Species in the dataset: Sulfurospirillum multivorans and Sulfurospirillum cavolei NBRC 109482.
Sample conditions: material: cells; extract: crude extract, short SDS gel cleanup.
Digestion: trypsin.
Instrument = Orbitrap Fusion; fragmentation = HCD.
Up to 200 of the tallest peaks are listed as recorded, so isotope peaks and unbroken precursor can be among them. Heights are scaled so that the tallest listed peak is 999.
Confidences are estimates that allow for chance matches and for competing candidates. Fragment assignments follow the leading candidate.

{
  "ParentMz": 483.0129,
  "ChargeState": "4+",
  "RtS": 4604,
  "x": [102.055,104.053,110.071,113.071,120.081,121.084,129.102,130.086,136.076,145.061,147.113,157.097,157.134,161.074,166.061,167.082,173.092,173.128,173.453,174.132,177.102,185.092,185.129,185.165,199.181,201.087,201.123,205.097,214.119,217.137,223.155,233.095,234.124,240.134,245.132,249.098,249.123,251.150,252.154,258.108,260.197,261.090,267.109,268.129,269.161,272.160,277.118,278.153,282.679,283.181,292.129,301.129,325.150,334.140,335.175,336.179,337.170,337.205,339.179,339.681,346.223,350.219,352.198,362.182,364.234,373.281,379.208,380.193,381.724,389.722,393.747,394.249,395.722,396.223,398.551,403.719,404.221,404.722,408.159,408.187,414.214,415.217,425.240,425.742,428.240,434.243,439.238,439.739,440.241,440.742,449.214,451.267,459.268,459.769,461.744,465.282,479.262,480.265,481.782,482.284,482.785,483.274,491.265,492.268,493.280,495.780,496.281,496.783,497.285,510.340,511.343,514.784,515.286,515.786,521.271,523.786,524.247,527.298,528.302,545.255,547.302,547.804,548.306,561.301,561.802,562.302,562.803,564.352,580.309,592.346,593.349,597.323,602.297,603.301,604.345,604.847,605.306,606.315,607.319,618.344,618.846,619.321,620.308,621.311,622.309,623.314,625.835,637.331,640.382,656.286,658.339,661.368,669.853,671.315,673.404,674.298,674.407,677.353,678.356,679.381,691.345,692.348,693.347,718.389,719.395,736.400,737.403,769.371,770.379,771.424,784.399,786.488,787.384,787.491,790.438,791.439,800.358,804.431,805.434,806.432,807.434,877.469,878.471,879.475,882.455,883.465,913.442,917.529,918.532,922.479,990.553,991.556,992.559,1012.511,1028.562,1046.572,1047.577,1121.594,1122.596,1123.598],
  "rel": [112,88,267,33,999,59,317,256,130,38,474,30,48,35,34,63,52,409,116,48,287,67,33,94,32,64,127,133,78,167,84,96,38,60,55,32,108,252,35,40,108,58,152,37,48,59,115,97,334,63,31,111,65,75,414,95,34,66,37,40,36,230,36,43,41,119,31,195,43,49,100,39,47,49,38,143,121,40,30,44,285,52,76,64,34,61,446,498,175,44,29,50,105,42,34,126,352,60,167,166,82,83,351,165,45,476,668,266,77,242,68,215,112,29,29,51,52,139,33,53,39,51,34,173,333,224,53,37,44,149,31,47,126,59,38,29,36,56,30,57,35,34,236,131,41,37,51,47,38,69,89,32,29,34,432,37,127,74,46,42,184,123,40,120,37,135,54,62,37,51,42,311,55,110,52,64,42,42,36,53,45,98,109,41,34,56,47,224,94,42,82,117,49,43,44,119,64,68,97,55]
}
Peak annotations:
- Imm-F, 120.081
- y(1), 147.113
- y(5), 673.404
- b(4), 479.262
- y(1)-H2O, 129.102
- y(6), 786.488
- internal LYH, 414.214
- Imm-H, 110.071
- y(1)-NH3, 130.086
- y(4), 510.340
- b(3), 350.219
- y(7), 917.529
- y(8)-H2O^2, 514.784
- internal LHE, 380.193
- b(5), 592.346
- internal LYHI, 527.298
- b(7), 736.400
- Imm-Y, 136.076
- y(5) M+1, 674.407
- b(7)-H2O, 718.389
- y(3), 373.281
- y(8), 1046.572
- y(8)-H2O^2 M+1, 515.286
- Imm-E, 102.055
- y(6) M+1, 787.491
- y(2), 260.197
- y(7)^2, 459.268
- y(6)^2, 393.747
- y(7) M+1, 918.532
- a(2), 185.165
- Imm-M, 104.053
- internal GFE, 334.140
- y(4) M+1, 511.343
- y(5)^2, 337.205
- y(8) M+1, 1047.577
- b(4)^2, 240.134
- b(4) M+1, 480.265
- Imm-F M+1, 121.084
- b(8), 883.465
- b(7) M+1, 737.403
- internal MLYH, 545.255
- internal LYH M+1, 415.217
- y(10)^2, 625.835
- y(8)^2, 523.786
- a(4), 451.267
- y(9)^2, 597.323
- internal LHEI, 493.280
- y(8)-H2O, 1028.562
- internal LHE-H2O, 362.182
- b(9), 1012.511
- b(6), 679.381
- y(7)^2 M+1, 459.769
- internal HII, 364.234
- y(6)^2 M+1, 394.249
- y(9)^3, 398.551
- b(7)-H2O M+1, 719.395
- a(5), 564.352
- internal LYHI M+1, 528.302
- b(6)-H2O, 661.368
- b(5) M+1, 593.349
- internal SGF, 292.129
- internal FEM, 408.159
- y(8)-H2O^2 M+2, 515.786
Best hit: VLHEISGFEMLYHIIK (99%)
Formula: C91H141N21O23S
Error: -0.3 ppm
Share of listed intensity explained: 38%
Backbone bonds with an ion: 13 of 15
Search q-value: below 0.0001
Source protein: Bifunctional protein GlmU (glmU, A0AA86DXZ7)
Observed mass: 1928.022 Da
Probable co-eluting peptide: SIALHFHALMIAEGVGMK, charge 4, m/z 482.01; its peaks: b(2) 201.123, b(3) 272.160, y(2) 278.153, y(3) 335.175, y(4) 434.243, y(5) 491.265, y(6) 620.308, y(7) 691.345, y(8) 804.431, b(7) 806.432, b(8) 877.469, b(9) 990.553, b(10) 1121.594